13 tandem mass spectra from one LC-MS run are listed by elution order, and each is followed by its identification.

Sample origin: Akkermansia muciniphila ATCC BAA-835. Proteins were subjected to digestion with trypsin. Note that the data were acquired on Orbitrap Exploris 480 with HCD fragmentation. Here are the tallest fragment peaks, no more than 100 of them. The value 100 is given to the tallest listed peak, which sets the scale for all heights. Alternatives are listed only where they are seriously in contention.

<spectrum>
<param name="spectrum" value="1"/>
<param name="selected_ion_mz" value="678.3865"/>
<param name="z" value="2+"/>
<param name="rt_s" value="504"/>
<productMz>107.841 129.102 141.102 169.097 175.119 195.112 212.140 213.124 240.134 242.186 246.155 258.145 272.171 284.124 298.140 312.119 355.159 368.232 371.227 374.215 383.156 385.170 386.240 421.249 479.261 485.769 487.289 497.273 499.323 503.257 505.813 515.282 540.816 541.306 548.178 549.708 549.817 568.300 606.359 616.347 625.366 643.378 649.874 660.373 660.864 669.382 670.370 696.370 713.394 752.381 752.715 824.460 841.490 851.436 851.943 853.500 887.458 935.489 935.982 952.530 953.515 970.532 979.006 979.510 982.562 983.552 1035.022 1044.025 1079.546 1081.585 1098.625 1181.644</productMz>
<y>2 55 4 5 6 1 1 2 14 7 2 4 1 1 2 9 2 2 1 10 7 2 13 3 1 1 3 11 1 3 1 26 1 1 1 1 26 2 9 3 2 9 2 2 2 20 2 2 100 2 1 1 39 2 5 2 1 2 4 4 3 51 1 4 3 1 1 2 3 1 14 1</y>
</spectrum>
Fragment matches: y1 (175.119); y2 (246.155); y4 (374.215); y5 (503.257); y6 (616.347); y7 (713.394); y8 (841.490); y8++ (421.249); y9 (970.532); y9++ (485.769); y10 (1098.625); y10++ (549.817); y11++ (606.359); y12++ (649.874); b3 (258.145); b4 (386.240); b5 (515.282); b6 (643.378); b9 (982.562); b12 (1181.644); y7-NH3 (696.370); y8-NH3 (824.460); y10-H2O++ (540.816); y10-NH3++ (541.306); b3-H2O (240.134); b4-H2O (368.232); b5-H2O (497.273); b6-H2O (625.366); a5 (487.289); p-H2O++ (669.382); internal-IK (242.186); internal-IKE (371.227); internal-IKEK (499.323)
Proposed peptides:
#1 GSIKEKPIEGAAR [0.99]

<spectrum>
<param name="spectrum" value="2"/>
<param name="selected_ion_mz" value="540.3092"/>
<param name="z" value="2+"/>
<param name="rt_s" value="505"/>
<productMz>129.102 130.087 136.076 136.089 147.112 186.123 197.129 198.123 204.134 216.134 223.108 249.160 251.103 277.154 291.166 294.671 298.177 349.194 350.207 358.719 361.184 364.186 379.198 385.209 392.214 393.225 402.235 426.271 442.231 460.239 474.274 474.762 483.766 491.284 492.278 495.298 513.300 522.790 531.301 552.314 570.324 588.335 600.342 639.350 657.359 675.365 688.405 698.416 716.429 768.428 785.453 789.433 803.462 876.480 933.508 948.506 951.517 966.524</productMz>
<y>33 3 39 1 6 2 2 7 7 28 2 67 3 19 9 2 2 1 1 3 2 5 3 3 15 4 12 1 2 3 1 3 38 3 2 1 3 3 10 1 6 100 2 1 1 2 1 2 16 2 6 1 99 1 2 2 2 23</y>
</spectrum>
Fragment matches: y1 (147.112); y2 (204.134); y3 (291.166); y4 (392.214); y5 (491.284); y6 (588.335); y6++ (294.671); y7 (716.429); y7++ (358.719); y8 (803.462); y8++ (402.235); y9 (966.524); y9++ (483.766); b2 (277.154); b3 (364.186); b4 (492.278); b6 (688.405); b8 (876.480); b9 (933.508); y1-H2O (129.102); y1-NH3 (130.087); y2-H2O (186.123); y6-H2O (570.324); y7-H2O (698.416); y7-NH3++ (350.207); y8-H2O (785.453); y8-H2O++ (393.225); y9-H2O (948.506); y9-H2O++ (474.762); b4-H2O (474.274); a2 (249.160); p-H2O++ (531.301); internal-PV (197.129); internal-SK-H2O (198.123); internal-SK (216.134); internal-YS-CO (223.108); internal-YS (251.103); internal-PVT (298.177); internal-YSK-H2O (361.184); internal-YSK (379.198); internal-PVTS (385.209); internal-KPVT (426.271); internal-PVTSG (442.231); immonium Y (136.076)
Proposed peptides:
#1 LYSKPVTSGK [0.99]

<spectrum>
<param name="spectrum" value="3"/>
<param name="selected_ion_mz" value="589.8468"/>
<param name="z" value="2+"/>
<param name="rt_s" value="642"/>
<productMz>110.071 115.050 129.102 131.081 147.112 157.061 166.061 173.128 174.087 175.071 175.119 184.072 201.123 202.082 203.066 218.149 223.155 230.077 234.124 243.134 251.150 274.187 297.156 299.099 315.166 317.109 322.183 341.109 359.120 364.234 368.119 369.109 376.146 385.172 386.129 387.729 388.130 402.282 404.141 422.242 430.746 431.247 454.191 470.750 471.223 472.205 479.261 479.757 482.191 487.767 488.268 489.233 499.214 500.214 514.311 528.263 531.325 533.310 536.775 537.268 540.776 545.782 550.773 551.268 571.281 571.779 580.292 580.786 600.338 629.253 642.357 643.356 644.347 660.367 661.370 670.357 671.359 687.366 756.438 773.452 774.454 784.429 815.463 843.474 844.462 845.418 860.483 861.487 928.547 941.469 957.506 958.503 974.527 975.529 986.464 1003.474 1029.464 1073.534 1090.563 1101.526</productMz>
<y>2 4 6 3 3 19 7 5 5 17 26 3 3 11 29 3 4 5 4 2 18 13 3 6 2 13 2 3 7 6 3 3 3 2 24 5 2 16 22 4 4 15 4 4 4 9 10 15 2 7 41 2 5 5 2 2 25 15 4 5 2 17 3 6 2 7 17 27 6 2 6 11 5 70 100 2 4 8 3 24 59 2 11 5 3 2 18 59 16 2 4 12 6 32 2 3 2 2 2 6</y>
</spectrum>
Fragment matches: y1 (147.112); y2 (218.149); y6 (600.338); y7 (687.366); y8 (815.463); y9 (928.547); y10++ (533.310); b2 (251.150); b3 (364.234); y1-H2O (129.102); y2-NH3 (201.123); b8-H2O (844.462); a2 (223.155); immonium H (110.071)
Proposed peptides:
#1 IHIKSPGEVAK [0.90]
Likely interfering peptide: SDNSIEEKVR, 2+, precursor 588.80. Ions: y1 (175.119); b2 (203.066); y2 (274.187); b3 (317.109); y3 (402.282); b4 (404.141); y4 (531.325); y5 (660.367); y6 (773.452); y7 (860.483); y8 (974.527)

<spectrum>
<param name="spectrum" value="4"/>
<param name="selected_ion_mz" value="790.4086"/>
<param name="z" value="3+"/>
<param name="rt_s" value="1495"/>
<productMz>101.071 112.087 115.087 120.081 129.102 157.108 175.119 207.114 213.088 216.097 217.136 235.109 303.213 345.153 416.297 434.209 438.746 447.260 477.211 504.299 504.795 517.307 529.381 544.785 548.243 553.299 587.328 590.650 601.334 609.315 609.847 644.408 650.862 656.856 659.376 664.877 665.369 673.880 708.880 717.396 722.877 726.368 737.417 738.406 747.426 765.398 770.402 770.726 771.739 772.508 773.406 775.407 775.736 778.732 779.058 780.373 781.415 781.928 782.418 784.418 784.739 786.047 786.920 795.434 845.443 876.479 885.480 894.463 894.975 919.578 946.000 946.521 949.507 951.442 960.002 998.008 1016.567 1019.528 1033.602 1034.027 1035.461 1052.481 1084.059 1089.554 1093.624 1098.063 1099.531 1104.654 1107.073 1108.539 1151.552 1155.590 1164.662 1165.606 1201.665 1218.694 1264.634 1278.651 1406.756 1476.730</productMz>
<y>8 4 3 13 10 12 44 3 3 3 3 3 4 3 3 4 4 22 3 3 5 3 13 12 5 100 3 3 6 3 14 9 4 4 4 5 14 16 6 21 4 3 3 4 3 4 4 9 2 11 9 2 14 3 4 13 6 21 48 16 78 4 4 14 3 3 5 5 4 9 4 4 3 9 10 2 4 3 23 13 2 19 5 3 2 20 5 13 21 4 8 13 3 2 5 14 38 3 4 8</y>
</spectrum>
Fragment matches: y1 (175.119); y6 (780.373); y8 (951.442); y9 (1052.481); y10 (1151.552); y11 (1264.634); y13 (1476.730); y17++ (998.008); y19++ (1107.073); b5 (609.315); b6 (737.417); b7++ (447.260); b9++ (553.299); b10 (1218.694); b10++ (609.847); b11++ (659.376); b13++ (738.406); b14++ (795.434); b17++ (960.002); b19++ (1098.063); y1-H2O (157.108); y3-NH3 (434.209); y9-NH3 (1035.461); b7-NH3 (876.479); b7-NH3++ (438.746); b9-NH3++ (544.785); b10-NH3 (1201.665); b10-NH3++ (601.334); b11-NH3++ (650.862); b14-NH3++ (786.920); b16-H2O++ (885.480); b19-NH3++ (1089.554); p-H2O+++ (784.418); p-NH3+++ (784.739); internal-PD (213.088); immonium R-NH3 (112.087); immonium F (120.081)
Proposed peptides:
#1 RFAAYKRPDLVTGNPTMFER [0.90]
Likely interfering peptide: FSQNANFKDLLKR, 2+, precursor 790.93. Ions: b2 (235.109); y2 (303.213); y3 (416.297); b4 (477.211); y4 (529.381); b5 (548.243); y5 (644.408); y6 (772.508); y7 (919.578); y9 (1104.654); b11 (1278.651)

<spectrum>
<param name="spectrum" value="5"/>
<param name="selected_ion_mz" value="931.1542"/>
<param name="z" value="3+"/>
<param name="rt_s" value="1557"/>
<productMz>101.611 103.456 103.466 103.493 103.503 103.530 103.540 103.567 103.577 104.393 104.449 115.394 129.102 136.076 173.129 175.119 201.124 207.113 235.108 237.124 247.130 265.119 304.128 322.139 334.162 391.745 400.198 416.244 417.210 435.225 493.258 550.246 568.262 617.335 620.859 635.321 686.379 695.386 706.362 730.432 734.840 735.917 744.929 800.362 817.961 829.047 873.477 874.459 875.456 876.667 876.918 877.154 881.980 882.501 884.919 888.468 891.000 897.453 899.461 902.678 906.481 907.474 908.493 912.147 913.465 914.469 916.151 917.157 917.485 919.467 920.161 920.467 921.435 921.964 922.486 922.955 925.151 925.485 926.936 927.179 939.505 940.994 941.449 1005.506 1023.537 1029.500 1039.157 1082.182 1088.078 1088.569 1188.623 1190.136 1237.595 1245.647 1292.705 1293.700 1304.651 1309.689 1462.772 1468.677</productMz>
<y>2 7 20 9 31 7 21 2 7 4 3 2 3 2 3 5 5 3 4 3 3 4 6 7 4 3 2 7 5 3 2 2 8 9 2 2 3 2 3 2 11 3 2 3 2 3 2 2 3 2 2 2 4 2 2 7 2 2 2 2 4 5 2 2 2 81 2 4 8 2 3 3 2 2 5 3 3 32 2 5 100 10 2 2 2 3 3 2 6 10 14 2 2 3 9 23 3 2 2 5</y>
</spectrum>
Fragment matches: y1 (175.119); y5 (617.335); y8 (914.469); y9 (1029.500); y17++ (1005.506); y20++ (1188.623); b3 (416.244); b6++ (391.745); b13++ (817.961); b14++ (881.980); b15++ (939.505); b17++ (1023.537); b18++ (1088.078); y3-NH3 (400.198); y8-NH3 (897.453); b10-NH3++ (620.859); b11-NH3++ (686.379); b12-NH3++ (735.917); b14-NH3++ (873.477); p-H2O+++ (925.151); p-NH3+++ (925.485); internal-SL-CO (173.129); internal-SL (201.124)
Proposed peptides:
#1 KMRPLRPHIQMVFQDPAESLNQR [0.90]

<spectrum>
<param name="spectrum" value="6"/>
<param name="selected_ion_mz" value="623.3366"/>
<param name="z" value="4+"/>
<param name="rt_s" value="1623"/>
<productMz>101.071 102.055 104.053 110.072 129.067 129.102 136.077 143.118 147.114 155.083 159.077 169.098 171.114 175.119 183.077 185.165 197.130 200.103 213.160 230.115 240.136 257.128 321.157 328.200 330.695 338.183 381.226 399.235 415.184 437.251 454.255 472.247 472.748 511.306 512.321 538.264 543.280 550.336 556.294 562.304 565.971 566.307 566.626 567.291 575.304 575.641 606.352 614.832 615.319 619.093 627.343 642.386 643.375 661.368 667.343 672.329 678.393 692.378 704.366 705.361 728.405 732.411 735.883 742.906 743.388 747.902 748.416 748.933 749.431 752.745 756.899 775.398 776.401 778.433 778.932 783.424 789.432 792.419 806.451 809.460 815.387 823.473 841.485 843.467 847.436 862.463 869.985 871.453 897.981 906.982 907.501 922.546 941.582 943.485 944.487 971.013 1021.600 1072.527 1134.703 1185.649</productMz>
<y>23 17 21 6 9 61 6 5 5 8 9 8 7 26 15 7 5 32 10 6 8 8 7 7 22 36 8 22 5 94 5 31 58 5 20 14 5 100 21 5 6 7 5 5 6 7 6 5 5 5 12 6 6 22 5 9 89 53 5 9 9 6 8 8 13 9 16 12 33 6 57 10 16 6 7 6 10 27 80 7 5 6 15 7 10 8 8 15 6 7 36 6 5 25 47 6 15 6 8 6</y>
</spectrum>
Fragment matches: y1 (175.119); y2 (338.183); y3 (437.251); y4 (550.336); y5 (678.393); y6 (749.431); y7 (806.451); y8 (907.501); y8++ (454.255); b2 (200.103); b3 (328.200); b4 (399.235); b5 (512.321); b6 (627.343); b8 (841.485); b11++ (606.352); b13++ (692.378); b14++ (756.899); b15++ (792.419); b16+++ (562.304); b17++ (871.453); y2-NH3 (321.157); y5-NH3 (661.368); y6-NH3 (732.411); y7-NH3 (789.432); b2-NH3 (183.077); b4-H2O (381.226); b8-H2O (823.473); b14-H2O++ (747.902); internal-GA (129.067); internal-TG (159.077); internal-IV-CO (185.165); internal-IV (213.160); internal-ATG (230.115); internal-LEGD (415.184); immonium Q (101.071); immonium E (102.055); immonium Y (136.077)
Proposed peptides:
#1 AQKAIDTLKLEGDEATGAQIVYR [0.99]

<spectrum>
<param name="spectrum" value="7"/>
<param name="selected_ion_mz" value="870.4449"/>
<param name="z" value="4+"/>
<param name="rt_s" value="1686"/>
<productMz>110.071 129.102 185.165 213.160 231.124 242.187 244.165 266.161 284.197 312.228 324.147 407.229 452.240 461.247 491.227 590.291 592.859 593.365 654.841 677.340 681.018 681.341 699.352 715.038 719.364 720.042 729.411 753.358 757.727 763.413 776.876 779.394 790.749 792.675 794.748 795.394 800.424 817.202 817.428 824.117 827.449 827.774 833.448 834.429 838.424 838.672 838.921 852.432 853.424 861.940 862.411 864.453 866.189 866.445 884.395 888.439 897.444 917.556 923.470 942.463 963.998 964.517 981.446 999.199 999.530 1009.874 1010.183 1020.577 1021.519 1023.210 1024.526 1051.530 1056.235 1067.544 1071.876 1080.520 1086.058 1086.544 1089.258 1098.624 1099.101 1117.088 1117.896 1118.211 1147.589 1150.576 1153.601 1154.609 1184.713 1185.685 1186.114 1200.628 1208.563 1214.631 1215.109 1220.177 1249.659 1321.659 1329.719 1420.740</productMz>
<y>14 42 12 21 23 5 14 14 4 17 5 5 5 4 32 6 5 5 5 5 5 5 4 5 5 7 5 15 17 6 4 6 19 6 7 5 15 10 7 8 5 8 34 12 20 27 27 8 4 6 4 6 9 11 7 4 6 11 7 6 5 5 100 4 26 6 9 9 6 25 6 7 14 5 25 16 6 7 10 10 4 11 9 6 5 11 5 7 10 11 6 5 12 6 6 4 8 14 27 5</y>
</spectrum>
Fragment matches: y4 (461.247); y4++ (231.124); y5 (590.291); y7 (884.395); y8 (981.446); y8++ (491.227); y9 (1080.520); y10 (1208.563); y11 (1321.659); y12 (1420.740); y13++ (779.394); y16++ (963.998); y17++ (1021.519); y18++ (1086.058); y19++ (1150.576); y20++ (1214.631); y27+++ (1071.876); y28++++ (838.424); b2 (266.161); b3 (452.240); b6 (753.358); b7 (852.432); b8 (923.470); b9 (1051.530); b11++ (654.841); b12++ (719.364); b13++ (776.876); b15++ (897.444); b18+++ (720.042); b19+++ (757.727); b20+++ (800.424); b21++ (1249.659); b21+++ (833.448); b7-H2O (834.429); b15-H2O++ (888.439); p-NH3++++ (866.189); internal-VL-CO (185.165); internal-VL (213.160); internal-HW (324.147); immonium H (110.071); y28++++ isotope (838.672); y28++++ 2nd isotope (838.921); p-NH3++++ isotope (866.445)
Proposed peptides:
#1 KHWEATVAQKEEDLQKHVLQVPMYEQASR [0.99]

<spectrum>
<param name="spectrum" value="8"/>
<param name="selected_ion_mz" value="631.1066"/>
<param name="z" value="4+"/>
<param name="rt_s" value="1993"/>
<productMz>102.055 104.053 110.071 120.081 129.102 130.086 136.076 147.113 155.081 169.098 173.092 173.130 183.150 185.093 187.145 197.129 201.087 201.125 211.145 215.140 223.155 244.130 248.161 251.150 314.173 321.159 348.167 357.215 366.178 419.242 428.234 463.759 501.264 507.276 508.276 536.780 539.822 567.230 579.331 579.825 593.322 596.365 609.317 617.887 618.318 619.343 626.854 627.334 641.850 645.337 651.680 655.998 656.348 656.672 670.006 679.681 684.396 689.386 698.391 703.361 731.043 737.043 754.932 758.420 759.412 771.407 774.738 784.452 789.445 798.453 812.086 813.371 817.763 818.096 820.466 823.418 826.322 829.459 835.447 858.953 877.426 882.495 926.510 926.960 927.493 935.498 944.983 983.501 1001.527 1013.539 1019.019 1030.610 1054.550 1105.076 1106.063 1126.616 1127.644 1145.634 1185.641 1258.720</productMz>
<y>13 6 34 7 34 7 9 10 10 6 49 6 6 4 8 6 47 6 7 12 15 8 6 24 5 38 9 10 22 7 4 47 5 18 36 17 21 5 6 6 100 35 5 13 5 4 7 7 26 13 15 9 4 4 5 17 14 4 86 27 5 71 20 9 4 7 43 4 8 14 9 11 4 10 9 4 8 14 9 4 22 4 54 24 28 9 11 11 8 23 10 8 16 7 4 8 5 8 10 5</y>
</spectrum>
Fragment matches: y1 (147.113); y2 (248.161); y4 (508.276); y5 (645.337); y6 (758.420); y7 (829.459); y8 (926.510); y8++ (463.759); y9 (1013.539); y9++ (507.276); y10 (1126.616); b2 (251.150); b3 (366.178); b7 (789.445); b9 (1001.527); b9++ (501.264); b10++ (536.780); b11 (1185.641); b11++ (593.322); b12++ (641.850); b12+++ (428.234); b13++ (698.391); b14++ (754.932); b15++ (798.453); b17++ (882.495); y1-H2O (129.102); y1-NH3 (130.086); b3-H2O (348.167); b9-H2O (983.501); b10-H2O (1054.550); b13-H2O++ (689.386); a2 (223.155); p-NH3++++ (626.854); internal-PA (169.098); internal-LS-CO (173.130); internal-PL-CO (183.150); internal-SP (185.093); internal-LS (201.125); internal-PL (211.145); internal-PALH (419.242); immonium H (110.071); immonium Y (136.076)
Proposed peptides:
#1 HLDPLGRPDALPLLSPALHPYTK [0.99]

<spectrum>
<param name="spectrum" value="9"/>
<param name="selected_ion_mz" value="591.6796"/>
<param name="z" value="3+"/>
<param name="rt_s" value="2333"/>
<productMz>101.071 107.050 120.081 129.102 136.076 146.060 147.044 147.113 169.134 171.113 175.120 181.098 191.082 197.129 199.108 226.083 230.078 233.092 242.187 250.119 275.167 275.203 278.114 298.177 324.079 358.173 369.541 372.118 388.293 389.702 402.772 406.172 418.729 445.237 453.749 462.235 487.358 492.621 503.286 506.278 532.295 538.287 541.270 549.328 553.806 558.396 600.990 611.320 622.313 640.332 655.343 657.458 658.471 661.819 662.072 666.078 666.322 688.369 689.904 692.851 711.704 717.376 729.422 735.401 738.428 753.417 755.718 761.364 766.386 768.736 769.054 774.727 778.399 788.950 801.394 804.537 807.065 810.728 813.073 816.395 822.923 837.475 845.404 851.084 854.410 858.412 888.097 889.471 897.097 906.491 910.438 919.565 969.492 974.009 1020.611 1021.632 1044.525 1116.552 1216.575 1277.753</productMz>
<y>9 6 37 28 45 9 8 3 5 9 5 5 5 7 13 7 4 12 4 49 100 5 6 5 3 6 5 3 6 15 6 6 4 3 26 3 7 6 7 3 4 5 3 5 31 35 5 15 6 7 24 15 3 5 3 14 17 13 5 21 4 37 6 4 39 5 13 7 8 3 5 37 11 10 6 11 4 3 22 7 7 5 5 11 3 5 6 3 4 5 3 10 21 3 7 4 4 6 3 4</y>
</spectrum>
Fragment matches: y1 (147.113); y3 (388.293); y4 (487.358); y5 (558.396); y7 (804.537); y7++ (402.772); y8 (919.565); y9 (1020.611); y12 (1277.753); y13++ (689.904); y14++ (738.428); y14+++ (492.621); y15++ (788.950); y16++ (837.475); b2 (197.129); b3 (298.177); b7 (640.332); b8 (753.417); b10 (969.492); b11 (1116.552); y1-H2O (129.102); y14-H2O++ (729.422); b8-H2O (735.401); a2 (169.134); immonium F (120.081)
Proposed peptides:
#1 VPTPTGSLTDFVAVLKK [0.99]
Likely interfering peptide: NYQNDGDSVYRLFYDTVKGGDFRAR, 5+, precursor 592.09. Ions: y1 (175.120); b2 (278.114); b3 (406.172); y4 (549.328); y7 (778.399); y8 (906.491)

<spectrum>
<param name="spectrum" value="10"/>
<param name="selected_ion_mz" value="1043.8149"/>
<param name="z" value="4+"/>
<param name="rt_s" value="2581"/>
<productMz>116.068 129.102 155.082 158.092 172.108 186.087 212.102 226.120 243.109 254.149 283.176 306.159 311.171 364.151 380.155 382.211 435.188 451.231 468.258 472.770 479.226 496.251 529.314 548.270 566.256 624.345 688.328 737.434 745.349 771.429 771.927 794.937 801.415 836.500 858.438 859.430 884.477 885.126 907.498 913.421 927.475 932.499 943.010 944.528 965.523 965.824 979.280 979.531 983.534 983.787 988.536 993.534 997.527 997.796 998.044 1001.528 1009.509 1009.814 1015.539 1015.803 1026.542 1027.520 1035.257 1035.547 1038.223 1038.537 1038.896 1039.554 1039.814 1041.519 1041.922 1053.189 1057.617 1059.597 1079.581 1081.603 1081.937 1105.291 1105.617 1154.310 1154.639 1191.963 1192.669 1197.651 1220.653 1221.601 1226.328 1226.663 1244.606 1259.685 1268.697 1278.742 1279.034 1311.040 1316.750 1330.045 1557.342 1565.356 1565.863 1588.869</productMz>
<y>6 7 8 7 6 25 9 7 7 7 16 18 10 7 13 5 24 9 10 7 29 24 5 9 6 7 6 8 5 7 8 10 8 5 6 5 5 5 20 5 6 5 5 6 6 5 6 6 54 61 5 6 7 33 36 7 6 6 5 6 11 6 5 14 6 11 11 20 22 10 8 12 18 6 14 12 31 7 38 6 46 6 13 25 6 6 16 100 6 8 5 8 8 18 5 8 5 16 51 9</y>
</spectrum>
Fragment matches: y5 (624.345); y6 (737.434); y7 (836.500); y9 (1079.581); y10 (1192.669); y14 (1588.869); y14++ (794.937); y16++ (907.498); y17++ (943.010); y29++ (1565.356); y30+++ (1081.603); y31+++ (1105.291); y32+++ (1154.310); y34+++ (1226.328); b2 (186.087); b3 (243.109); b6 (496.251); y1-H2O (129.102); y18-H2O++ (998.044); b5-NH3 (380.155); b6-NH3 (479.226); b7-NH3 (566.256); a2 (158.092); a6 (468.258); p-NH3++++ (1039.554); internal-GPG (212.102); internal-AGP (226.120); internal-PGV (254.149); internal-GPGV (311.171); internal-SEF (364.151); internal-SEFA (435.188); p-NH3++++ isotope (1039.814); y30+++ isotope (1081.937); y29++ isotope (1565.863)
Proposed peptides:
#1 NAGPGVSEFAIPAGTSAVRLTYKAPQPDAIINEVIFSSRK [0.90]

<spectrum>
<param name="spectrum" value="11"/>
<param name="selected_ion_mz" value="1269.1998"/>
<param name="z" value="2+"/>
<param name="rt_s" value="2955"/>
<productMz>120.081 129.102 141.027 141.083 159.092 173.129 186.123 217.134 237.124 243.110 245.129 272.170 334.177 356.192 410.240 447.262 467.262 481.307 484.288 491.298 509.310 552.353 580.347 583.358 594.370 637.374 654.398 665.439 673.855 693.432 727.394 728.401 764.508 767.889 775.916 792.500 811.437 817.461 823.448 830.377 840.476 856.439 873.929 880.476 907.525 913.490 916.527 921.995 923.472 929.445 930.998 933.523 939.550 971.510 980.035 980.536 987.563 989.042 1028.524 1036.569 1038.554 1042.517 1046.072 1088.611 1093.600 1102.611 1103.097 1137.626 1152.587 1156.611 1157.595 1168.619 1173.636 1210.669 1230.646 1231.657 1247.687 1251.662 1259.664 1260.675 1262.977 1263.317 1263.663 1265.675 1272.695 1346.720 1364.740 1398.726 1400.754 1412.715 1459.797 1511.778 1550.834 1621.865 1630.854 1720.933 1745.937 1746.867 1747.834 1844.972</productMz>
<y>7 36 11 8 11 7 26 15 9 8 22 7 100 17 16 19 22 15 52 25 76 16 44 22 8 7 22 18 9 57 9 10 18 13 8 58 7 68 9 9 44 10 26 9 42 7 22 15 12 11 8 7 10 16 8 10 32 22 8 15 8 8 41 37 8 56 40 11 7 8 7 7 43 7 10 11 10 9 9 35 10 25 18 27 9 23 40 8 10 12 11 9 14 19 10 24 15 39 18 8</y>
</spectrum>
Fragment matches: y2 (237.124); y3 (334.177); y4 (447.262); y7 (817.461); y8 (916.527); y9 (987.563); y10 (1173.636); y14 (1630.854); y16 (1844.972); b4 (410.240); b5 (509.310); b6 (580.347); b7 (693.432); b8 (792.500); b9 (907.525); b10 (1036.569); b11 (1137.626); b12 (1265.675); b13 (1364.740); b14 (1550.834); b14++ (775.916); b15 (1621.865); b15++ (811.437); b16 (1720.933); b18++ (989.042); b19++ (1046.072); b20++ (1102.611); y10-NH3 (1156.611); b5-H2O (491.298); b13-H2O (1346.720); b18-H2O++ (980.035); b18-NH3++ (980.536); b20-H2O++ (1093.600); a6 (552.353); a7 (665.439); a8 (764.508); p-NH3++ (1260.675); internal-GK (186.123); internal-PF-CO (217.134); internal-QN (243.110); internal-PF (245.129); internal-QNL (356.192); internal-KQNL (484.288); immonium F (120.081); immonium W (159.092)
Proposed peptides:
#1 (pyro)-QLGKVALVDETQVWAVKQNLPFA [0.99]

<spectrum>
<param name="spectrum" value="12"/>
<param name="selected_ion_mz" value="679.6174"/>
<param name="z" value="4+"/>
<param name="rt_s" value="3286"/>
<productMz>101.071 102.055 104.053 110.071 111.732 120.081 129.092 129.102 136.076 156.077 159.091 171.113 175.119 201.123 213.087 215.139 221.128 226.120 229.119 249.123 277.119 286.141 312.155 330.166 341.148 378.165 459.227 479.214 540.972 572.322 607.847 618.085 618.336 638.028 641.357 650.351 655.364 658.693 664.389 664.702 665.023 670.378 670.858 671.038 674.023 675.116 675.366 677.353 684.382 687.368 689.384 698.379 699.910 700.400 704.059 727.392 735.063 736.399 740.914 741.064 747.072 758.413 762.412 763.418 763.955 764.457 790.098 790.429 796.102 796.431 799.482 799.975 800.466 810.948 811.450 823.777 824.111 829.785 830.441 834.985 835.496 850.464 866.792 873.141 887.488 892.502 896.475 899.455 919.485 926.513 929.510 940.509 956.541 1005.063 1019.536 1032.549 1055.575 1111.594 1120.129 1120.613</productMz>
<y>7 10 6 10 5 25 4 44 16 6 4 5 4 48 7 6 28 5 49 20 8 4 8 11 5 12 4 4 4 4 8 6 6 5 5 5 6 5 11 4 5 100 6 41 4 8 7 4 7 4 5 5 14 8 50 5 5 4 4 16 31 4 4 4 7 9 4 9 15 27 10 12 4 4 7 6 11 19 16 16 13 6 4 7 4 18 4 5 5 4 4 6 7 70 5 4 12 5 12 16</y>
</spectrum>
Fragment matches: y1 (175.119); y10++ (572.322); y11++ (607.847); y12++ (664.389); y13++ (699.910); y14++ (763.955); y15++ (799.482); y16++ (834.985); y17++ (892.502); y18++ (956.541); y18+++ (638.028); y19++ (1005.063); y19+++ (670.378); y20++ (1055.575); y20+++ (704.059); y21+++ (747.072); y22+++ (796.102); y23+++ (829.785); b2 (229.119); b3 (330.166); y21-NH3++ (1111.594); b3-H2O (312.155); b4-H2O (459.227); a2 (201.123); p-H2O++++ (675.116); p-NH3++++ (675.366); internal-VA (171.113); internal-TF-CO (221.128); internal-PQ (226.120); internal-TF (249.123); internal-FE (277.119); internal-GEV (286.141); internal-PQD (341.148); internal-ETF (378.165); internal-TFET (479.214); immonium Q (101.071); immonium E (102.055); immonium F (120.081); y14++ isotope (764.457); y22+++ isotope (796.431)
Proposed peptides:
#1 VETFETPQDAAKALAGEVAELIRTR [0.99]

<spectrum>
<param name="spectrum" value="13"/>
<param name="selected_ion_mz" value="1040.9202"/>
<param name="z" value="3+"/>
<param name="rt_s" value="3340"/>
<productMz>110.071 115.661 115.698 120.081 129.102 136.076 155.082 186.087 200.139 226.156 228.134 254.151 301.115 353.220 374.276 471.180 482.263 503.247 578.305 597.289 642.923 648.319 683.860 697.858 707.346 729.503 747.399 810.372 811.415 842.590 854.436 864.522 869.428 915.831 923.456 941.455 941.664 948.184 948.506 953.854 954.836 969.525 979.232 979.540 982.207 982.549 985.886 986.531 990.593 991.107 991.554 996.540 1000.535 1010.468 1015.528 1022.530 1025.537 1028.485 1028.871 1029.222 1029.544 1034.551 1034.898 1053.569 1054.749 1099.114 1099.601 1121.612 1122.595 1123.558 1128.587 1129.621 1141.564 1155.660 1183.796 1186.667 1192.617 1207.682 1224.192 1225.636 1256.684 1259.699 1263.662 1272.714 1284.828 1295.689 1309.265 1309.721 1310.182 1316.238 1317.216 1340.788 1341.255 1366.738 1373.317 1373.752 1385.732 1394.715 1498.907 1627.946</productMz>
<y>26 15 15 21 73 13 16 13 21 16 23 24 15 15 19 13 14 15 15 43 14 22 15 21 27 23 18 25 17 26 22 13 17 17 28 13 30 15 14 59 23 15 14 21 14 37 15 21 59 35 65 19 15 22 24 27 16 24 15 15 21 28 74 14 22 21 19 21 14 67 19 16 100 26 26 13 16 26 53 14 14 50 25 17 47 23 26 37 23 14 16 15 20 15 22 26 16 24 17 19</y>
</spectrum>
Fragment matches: y3 (374.276); y6 (729.503); y7 (842.590); y8 (941.664); y9 (1054.749); y10 (1183.796); y11 (1284.828); y11++ (642.923); y13 (1498.907); y14 (1627.946); y18++ (990.593); y22++ (1207.682); y27+++ (979.540); b6 (578.305); b7 (707.346); b9 (941.455); b10 (1028.485); b11 (1141.564); b13++ (648.319); b14 (1394.715); b14++ (697.858); b15++ (747.399); b17++ (869.428); b25++ (1310.182); y1-H2O (129.102); b10-H2O (1010.468); b11-H2O (1123.558); p-H2O+++ (1034.898); internal-PGV (254.151); internal-PGVV (353.220); internal-PGVVE (482.263); internal-PGVVED (597.289); immonium H (110.071); immonium F (120.081)
Proposed peptides:
#1 IAGAQHEFSSLPGVVEDVTEIVLNLKKVK [0.99]